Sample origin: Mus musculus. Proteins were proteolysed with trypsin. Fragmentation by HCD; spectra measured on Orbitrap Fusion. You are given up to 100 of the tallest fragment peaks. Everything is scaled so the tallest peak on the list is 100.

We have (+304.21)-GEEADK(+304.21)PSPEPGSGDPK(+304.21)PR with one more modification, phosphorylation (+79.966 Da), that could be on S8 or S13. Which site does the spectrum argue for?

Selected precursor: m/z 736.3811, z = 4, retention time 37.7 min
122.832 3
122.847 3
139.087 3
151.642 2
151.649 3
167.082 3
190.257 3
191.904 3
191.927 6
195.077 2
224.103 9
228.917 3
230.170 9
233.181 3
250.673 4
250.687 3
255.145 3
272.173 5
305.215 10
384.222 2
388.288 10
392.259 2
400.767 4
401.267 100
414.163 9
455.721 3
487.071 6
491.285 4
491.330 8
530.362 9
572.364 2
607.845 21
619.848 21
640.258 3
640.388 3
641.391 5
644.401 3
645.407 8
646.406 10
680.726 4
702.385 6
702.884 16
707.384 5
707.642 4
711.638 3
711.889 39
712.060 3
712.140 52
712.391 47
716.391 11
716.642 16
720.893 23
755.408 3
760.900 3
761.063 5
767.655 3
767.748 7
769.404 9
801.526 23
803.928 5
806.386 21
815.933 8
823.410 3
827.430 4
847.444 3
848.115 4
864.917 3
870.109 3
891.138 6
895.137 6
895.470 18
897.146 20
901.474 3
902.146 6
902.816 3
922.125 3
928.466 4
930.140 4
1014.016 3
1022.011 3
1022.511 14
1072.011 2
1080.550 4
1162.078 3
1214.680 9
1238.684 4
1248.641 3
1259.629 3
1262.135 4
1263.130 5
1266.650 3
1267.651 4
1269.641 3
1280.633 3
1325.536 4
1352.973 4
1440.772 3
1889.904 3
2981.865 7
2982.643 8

Agreement with y9++ at 607.845, y11++ at 720.893 and y9 at 1214.680 is found for S8 but not for S13. The modification is placed on S8, which gives (+304.21)-GEEADK(+304.21)PS(+79.97)PEPGSGDPK(+304.21)PR.

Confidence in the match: 0.99
Fragment assignments: 401.267 y4++, 712.140 parent-H3PO4++++ 13C, 712.391 parent-H3PO4++++ 13C2, 711.889 parent-H3PO4++++, 720.893 y11++, 801.526 y4, 619.848 b6++, 607.845 y9++, 806.386 b5, 702.884 b8-H3PO4++, 1022.511 b15-H3PO4++, 305.215 whole tag, 530.362 int. K(+304.21)P, 1214.680 y9, 414.163 int. PGSGD, 815.933 b10-H3PO4++, 803.928 y13-H3PO4++, 272.173 y2, 1238.684 b6, 491.285 b2, 1440.772 y11, 255.145 y2-NH3, 864.917 b10++, 755.408 y12-H3PO4++